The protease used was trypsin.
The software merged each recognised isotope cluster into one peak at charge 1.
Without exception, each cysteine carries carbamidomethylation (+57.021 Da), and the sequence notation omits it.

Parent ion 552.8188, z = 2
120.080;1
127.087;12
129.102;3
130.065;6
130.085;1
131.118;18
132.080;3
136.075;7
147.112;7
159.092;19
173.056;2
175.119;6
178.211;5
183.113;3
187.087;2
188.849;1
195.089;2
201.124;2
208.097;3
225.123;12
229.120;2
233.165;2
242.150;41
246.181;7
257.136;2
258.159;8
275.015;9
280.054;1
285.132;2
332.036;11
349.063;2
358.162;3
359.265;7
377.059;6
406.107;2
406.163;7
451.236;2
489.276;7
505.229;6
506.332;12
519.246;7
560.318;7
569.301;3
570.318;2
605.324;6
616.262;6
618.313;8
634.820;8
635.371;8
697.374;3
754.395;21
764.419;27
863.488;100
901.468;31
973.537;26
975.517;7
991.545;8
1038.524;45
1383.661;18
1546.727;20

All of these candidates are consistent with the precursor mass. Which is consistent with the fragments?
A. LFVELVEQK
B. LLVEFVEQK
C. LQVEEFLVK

LQVEEFLVK, choice C. Per candidate, the matched b and y ions number 3 for A, 2 for B and 9 for C.

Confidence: 99%
Ion assignments: imm(F) at 120.080, y1-H2O at 129.102, y1-NH3 at 130.085, y1 at 147.112, int. VE-CO at 201.124, b2-NH3 at 225.123, int. VE at 229.120, b2 at 242.150, y2 at 246.181, int. VEE at 358.162, y3 at 359.265, int. EEF at 406.163, int. VEEF at 505.229, y4 at 506.332, int. EEFL at 519.246, y5 at 635.371, y6 at 764.419, y7 at 863.488, y8-H2O at 973.537, y8 at 991.545